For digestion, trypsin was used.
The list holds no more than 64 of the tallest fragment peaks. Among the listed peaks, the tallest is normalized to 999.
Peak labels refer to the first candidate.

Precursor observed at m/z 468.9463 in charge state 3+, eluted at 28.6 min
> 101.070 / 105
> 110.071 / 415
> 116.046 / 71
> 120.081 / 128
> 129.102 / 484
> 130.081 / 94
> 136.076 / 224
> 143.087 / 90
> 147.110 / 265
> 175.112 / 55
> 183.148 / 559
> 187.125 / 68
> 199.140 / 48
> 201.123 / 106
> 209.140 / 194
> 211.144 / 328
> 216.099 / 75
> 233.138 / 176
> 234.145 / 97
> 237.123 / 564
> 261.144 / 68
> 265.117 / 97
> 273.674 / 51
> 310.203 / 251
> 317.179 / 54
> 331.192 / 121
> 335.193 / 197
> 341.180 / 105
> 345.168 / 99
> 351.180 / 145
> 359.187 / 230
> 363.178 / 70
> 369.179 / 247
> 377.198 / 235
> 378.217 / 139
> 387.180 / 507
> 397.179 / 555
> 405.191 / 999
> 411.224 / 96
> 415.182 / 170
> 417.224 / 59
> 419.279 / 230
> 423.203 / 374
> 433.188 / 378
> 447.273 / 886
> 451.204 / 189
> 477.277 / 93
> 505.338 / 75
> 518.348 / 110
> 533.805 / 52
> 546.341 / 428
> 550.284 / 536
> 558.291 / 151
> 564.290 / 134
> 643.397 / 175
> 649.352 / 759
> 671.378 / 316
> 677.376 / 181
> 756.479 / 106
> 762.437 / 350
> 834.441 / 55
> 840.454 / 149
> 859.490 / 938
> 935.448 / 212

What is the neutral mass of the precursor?
First m/z − 1.00728, then × 3: 1403.817 Da.

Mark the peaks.
234.145 y(2) +SK
335.193 y(3) +T
550.284 y(5) +SQ
649.352 y(6) +V
762.437 y(7) +L
859.490 y(8) +P
211.144 b(2) +PL
447.273 b(4) +VH
546.341 b(5) +V
273.674 b(5)^2
643.397 b(6) +P
756.479 b(7) +L
129.102 y(1)-H2O
317.179 y(3)-H2O
183.148 a(2)
419.279 a(4)
518.348 a(5)
101.070 immonium Q
110.071 immonium H

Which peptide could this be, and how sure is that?
PLVHVPLVSQTSK - 0.99

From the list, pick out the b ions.
b2, b4, b5, b6 and b7.

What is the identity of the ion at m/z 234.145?
The m/z 234.145 peak is y(2), meaning the last 2 residues (SK), charge 1+.

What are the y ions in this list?
y2, y3, y5, y6, y7 and y8.

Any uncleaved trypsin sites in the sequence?
None.